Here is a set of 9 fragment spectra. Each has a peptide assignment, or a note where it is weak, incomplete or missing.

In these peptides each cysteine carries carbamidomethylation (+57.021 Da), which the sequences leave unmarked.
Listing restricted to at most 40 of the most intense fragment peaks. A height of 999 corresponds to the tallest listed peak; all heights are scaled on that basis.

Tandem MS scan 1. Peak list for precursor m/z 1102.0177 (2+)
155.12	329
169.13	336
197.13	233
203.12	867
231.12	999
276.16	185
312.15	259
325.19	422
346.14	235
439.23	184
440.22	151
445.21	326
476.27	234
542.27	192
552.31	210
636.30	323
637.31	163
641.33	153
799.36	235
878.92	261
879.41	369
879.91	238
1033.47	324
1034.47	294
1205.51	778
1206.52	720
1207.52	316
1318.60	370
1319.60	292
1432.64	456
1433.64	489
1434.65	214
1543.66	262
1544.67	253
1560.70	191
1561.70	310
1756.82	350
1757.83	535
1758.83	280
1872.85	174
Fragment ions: nothing assigned
Matches: not identified

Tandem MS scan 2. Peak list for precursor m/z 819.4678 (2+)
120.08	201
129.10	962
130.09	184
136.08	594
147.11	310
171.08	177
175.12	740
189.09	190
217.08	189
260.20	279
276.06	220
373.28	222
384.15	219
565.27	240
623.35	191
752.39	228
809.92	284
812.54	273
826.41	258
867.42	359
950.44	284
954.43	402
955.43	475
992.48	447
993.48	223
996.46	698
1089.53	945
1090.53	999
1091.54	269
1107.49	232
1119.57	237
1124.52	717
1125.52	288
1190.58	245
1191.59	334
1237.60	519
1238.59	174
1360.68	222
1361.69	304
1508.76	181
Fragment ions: nothing assigned
Matches: unassigned

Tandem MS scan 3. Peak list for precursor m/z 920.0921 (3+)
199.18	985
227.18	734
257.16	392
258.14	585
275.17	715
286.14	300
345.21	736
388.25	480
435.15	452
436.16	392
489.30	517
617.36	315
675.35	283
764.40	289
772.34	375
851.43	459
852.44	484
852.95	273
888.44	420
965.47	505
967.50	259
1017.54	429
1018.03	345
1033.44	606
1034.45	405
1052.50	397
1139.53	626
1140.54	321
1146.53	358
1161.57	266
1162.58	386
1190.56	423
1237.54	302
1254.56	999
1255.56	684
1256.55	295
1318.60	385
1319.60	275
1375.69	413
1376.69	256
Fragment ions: nothing assigned
Matches: no reliable match

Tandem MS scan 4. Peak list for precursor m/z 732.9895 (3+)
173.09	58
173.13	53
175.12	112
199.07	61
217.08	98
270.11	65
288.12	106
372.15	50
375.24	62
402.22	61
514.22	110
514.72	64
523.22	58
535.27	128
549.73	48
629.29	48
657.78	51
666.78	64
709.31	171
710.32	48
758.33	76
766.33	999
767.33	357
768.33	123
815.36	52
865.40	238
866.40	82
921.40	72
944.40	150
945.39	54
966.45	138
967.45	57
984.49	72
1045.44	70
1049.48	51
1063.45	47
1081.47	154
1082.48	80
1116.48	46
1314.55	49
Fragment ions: nothing assigned
Matches: no reliable match

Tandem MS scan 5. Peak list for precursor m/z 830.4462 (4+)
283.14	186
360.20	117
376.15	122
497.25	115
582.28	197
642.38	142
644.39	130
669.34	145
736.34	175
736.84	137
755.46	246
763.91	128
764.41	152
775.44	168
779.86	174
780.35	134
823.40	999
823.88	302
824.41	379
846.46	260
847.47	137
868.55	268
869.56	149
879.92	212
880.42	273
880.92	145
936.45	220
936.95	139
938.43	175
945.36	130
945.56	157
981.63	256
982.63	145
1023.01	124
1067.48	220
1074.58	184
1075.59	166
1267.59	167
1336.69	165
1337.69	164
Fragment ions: nothing assigned
Matches: unknown

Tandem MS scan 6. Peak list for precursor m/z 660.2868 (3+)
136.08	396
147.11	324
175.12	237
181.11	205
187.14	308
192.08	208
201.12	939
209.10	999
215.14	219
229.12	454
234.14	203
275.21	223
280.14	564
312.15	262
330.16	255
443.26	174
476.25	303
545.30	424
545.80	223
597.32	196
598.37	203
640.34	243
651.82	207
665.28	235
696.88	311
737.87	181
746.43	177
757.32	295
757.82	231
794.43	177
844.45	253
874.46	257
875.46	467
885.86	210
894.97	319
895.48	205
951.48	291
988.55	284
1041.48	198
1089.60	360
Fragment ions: y1 = 147.11 | y2 = 275.21 | y5 = 746.43 | y9(2+) = 665.28 | y11(2+) = 757.32 | y13(2+) = 885.86 | b2 = 209.10 | b3 = 280.14 | b5-H2O = 545.30 | b12-H2O(2+) = 794.43 | a2 = 181.11
Matches: {"AHAWPSPY[+79.9663]KDY[+79.9663]EVKK": 0.98}
Mods: phosphorylation on Y8 and phosphorylation on Y11
Monoisotopic mass: 1977.8427 Da
Error: -2.1 ppm
Protein match: Retinoic acid-induced protein 3 (GPRC5A, Q8NFJ5)
Species: Homo sapiens
Order not shown by the fragments: A1-H2, P5-S6, P7-D10, Y11-V13

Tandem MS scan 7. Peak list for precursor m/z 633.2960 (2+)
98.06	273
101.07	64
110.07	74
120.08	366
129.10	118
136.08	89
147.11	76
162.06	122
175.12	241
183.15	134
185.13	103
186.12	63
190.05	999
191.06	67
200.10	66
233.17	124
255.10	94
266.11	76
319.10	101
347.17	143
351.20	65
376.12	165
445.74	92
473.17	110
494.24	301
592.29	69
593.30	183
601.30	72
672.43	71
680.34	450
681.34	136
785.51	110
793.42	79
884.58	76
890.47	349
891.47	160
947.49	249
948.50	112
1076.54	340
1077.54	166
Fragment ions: y1 = 175.12 | y3 = 319.10 | y4 = 376.12 | y5 = 473.17 | b5 = 593.30 | b6 = 680.34 | b7 = 793.42 | b8 = 890.47 | b9 = 947.49 | b6 isotope = 681.34 | b8 isotope = 891.47 | b9 isotope = 948.50
Matches: {"SQIS[+79.9663]PSLPGSGR": 0.70, "S[+79.9663]QISPSLPGSGR": 0.20, "another sequence or form": 0.10}

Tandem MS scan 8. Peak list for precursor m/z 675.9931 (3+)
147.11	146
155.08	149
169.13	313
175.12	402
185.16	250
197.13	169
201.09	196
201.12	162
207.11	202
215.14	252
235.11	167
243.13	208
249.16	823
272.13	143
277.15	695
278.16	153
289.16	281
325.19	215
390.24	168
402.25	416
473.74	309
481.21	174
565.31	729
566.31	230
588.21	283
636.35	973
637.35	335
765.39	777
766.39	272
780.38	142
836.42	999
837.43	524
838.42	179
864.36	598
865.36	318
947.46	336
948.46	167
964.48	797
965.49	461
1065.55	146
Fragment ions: y1 = 175.12 | y13(2+) = 765.39 | b7 = 864.36 | b10(2+) = 588.21 | b15(2+) = 836.42 | y3(2+) or y4-H3PO4(2+) = 235.11 | b7 isotope = 865.36
Matches: {"[+42.0106]-LFPPS[+79.9663]SLVDPTLAPLT[+79.9663]R": 0.50, "[+42.0106]-LFPPSS[+79.9663]LVDPTLAPLT[+79.9663]R": 0.40}
Protein match: Regulating synaptic membrane exocytosis protein 2 (RIMS2, Q9UQ26)
Species: Homo sapiens

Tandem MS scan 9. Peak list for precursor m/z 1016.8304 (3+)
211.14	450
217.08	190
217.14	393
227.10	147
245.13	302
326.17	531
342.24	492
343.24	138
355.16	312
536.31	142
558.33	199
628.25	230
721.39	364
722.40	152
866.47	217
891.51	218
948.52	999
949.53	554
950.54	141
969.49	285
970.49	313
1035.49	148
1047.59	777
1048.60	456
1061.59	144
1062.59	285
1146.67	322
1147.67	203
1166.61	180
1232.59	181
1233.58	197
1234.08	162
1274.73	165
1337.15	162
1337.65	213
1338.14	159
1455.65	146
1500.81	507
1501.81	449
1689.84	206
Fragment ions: nothing assigned
Matches: none found

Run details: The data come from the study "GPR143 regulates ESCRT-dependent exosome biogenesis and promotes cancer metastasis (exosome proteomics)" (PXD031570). Organism: Homo sapiens. Instrument | Q Exactive. Low-resolution MS/MS; allow 0.5 m/z on fragment masses.